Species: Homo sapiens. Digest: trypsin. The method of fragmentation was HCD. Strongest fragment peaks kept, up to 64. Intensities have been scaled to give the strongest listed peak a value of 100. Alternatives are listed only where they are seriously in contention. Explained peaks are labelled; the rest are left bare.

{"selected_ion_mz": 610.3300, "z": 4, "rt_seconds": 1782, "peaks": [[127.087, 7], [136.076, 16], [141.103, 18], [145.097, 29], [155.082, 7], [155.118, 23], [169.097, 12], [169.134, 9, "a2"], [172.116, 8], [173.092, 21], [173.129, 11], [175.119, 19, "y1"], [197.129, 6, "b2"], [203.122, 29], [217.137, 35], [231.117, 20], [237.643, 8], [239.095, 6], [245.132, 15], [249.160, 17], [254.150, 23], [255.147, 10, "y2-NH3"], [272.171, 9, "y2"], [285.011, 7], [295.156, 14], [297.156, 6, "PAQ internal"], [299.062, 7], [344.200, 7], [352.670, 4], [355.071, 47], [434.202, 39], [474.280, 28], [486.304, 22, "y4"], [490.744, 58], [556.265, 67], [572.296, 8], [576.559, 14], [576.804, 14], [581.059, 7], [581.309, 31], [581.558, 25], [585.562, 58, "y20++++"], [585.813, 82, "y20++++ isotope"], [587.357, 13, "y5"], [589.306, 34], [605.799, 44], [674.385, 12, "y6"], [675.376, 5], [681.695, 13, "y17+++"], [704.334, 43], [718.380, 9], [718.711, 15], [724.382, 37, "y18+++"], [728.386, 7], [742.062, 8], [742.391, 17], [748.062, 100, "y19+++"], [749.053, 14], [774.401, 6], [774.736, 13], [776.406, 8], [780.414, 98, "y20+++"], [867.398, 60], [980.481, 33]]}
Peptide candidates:
* VPAQSESVRRPWEKNSTTLPR - 90%
Explained intensity: 33%
From protein: Vasodilator-stimulated phosphoprotein (VASP, P50552)
Protein positions: 299-319
Neutral mass: 2437.291 Da
Order not fixed by the main ion series: S5-N15, T18-L19